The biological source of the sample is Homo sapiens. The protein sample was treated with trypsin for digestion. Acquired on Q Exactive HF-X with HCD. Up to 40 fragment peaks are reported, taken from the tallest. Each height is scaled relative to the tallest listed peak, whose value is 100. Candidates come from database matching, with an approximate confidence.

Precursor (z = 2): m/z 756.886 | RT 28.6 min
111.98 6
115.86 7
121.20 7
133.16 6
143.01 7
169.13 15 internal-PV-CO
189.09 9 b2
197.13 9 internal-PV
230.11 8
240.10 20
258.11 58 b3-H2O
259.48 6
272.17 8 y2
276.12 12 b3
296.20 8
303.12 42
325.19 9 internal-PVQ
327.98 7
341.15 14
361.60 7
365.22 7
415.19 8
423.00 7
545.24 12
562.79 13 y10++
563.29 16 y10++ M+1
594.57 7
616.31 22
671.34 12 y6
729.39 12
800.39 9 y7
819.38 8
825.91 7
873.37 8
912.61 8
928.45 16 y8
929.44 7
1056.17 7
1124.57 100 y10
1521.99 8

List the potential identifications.
TSSIPVQEAQEAPR - confident, 99%

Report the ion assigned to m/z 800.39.
The peak at m/z 800.39 is assigned to y7, which represents the last 7 residues (EAQEAPR), charge 1+.

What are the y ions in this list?
y2, y6, y7, y8 and y10.